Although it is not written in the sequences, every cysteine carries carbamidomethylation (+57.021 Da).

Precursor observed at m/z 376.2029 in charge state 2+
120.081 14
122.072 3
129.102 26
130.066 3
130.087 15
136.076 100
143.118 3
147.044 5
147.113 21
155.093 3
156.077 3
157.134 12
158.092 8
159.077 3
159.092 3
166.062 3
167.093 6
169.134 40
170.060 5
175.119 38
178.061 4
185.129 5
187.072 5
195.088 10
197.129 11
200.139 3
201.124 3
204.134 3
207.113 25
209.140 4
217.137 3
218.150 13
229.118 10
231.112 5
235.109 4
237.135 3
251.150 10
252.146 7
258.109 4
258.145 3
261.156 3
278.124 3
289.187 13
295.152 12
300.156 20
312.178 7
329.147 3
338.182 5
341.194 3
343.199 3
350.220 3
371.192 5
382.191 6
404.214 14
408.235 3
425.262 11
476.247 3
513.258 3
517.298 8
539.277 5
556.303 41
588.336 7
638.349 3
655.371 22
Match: YAIDAAK, confident
Formula: C34H54N8O11 | Monoisotopic mass: 750.3912 Da | Protein match: dTDP-glucose 4,6-dehydratase (rffG, B4F1W1) | Taxon: Proteus mirabilis | Residues the ladder does not order: none
Assigned peaks:
120.081 14 n/a
122.072 3 n/a
129.102 26 y1-H2O
130.066 3 n/a
130.087 15 y1-NH3
136.076 100 immonium Y
143.118 3 n/a
147.044 5 n/a
147.113 21 y1
155.093 3 n/a
156.077 3 n/a
157.134 12 n/a
158.092 8 n/a
159.077 3 n/a
159.092 3 n/a
166.062 3 n/a
167.093 6 n/a
169.134 40 n/a
170.060 5 n/a
175.119 38 n/a
178.061 4 n/a
185.129 5 n/a
187.072 5 n/a
195.088 10 n/a
197.129 11 n/a
200.139 3 y2-H2O
201.124 3 y2-NH3
204.134 3 n/a
207.113 25 a2
209.140 4 n/a
217.137 3 n/a
218.150 13 y2
229.118 10 n/a
231.112 5 n/a
235.109 4 b2
237.135 3 n/a
251.150 10 n/a
252.146 7 n/a
258.109 4 internal DAA
258.145 3 n/a
261.156 3 n/a
278.124 3 n/a
289.187 13 y3
295.152 12 n/a
300.156 20 internal AID
312.178 7 n/a
329.147 3 n/a
338.182 5 n/a
341.194 3 n/a
343.199 3 n/a
350.220 3 n/a
371.192 5 internal AIDA
382.191 6 n/a
404.214 14 y4
408.235 3 n/a
425.262 11 n/a
476.247 3 n/a
513.258 3 n/a
517.298 8 y5
539.277 5 n/a
556.303 41 n/a
588.336 7 y6
638.349 3 n/a
655.371 22 n/a

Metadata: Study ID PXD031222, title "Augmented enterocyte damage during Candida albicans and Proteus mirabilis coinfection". The study's record names Candida albicans and Proteus mirabilis HI4320. Sample conditions: strain: HI4320; medium: KBM cell culture medium; treatment: none (unconditioned medium); time: 5 h. Proteolysis: trypsin. Instrument: Q Exactive HF.